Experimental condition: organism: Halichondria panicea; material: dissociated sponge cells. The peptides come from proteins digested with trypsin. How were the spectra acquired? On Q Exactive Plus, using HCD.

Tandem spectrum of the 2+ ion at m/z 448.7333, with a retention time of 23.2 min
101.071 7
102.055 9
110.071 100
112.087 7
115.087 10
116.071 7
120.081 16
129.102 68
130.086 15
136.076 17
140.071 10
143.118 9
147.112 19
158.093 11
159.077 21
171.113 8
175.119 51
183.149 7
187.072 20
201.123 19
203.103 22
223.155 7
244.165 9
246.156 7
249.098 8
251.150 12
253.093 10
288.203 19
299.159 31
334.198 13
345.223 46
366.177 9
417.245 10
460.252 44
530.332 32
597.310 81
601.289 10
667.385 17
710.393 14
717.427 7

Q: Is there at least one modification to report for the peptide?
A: The answer is no.

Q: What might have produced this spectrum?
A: DAIHDGLR, probability 99%

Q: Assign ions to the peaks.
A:
  110.071 immonium H
  112.087 immonium R-NH3
  143.118 int GL-CO
  158.093 y1-NH3+
  159.077 a2+
  171.113 int GL
  175.119 y1+
  187.072 b2+
  223.155 int IH-CO
  251.150 int IH
  253.093 int HD
  288.203 y2+
  299.159 y5++
  345.223 y3+
  366.177 int IHD
  460.252 y4+
  597.310 y5+
  710.393 y6+

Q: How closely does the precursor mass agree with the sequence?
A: theoretical_mz=448.7329; error=+1.0 ppm.

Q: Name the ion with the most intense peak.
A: The peak at m/z 110.071 is immonium H: the immonium ion of histidine.